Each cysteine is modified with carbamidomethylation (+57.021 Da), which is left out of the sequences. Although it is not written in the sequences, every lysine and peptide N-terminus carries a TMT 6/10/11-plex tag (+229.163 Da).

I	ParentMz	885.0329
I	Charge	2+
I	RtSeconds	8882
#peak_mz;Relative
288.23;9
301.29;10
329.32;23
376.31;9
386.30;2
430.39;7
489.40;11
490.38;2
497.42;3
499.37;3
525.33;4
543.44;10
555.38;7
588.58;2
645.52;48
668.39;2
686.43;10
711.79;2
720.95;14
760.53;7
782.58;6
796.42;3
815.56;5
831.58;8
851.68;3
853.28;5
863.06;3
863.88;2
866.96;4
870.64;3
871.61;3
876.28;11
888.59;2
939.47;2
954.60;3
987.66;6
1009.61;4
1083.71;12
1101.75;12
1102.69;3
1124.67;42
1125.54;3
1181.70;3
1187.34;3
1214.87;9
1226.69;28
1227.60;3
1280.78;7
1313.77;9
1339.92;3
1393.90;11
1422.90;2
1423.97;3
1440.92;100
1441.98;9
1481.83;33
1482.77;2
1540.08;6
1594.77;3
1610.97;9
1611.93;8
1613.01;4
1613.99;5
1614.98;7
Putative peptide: VPELNVQN(+0.98)GVLK [99%]
Modifications: deamidation on N8 | Chemical formula: C74[13C]8H139N17[15N]2O23 | Calculated mass: 1768.0500 Da | Precursor error: +0.7 ppm | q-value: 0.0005 | Protein match: Splicing factor 3B subunit 1 (SF3B1, O75533) | Position in protein: 1138-1149 | Taxon: Homo sapiens | Residues whose order the peaks leave open: P2-E3
Matched peaks:
- a1+, 301.29
- b1+, 329.32
- y1+, 376.31
- y2+, 489.40
- y2+ 13C, 490.38
- b3+, 555.38
- y3+, 588.58
- y4+, 645.52
- b4+, 668.39
- y11++, 720.95
- y5+, 760.53
- b5+, 782.58
- y6-H2O+, 870.64
- precursor-H2O++, 876.28
- y6+, 888.59
- y7+, 987.66
- b7+, 1009.61
- y8-H2O+, 1083.71
- y8+, 1101.75
- y8+ 13C, 1102.69
- b8+, 1124.67
- b8+ 13C, 1125.54
- b9+, 1181.70
- y9+, 1214.87
- b10+, 1280.78
- b11+, 1393.90
- y11-H2O+, 1422.90
- y11+, 1440.92
- y11+ 13C, 1441.98

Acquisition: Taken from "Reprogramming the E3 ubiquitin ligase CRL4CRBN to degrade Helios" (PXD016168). Origin (species): Homo sapiens. Sample details: run type: fraction series; strain: Jurkat; material: cells; health: T-cell acute lymphoblastic leukemia cell line; time: 4 hours; tmt channels: vehicle (DMSO) x3, ALV1 1 µM, ALV2 1 µM; fraction: 14. The digest was prepared with trypsin. Run on Orbitrap Fusion Lumos, fragmented with CID. Fragment tolerance: 0.5 m/z.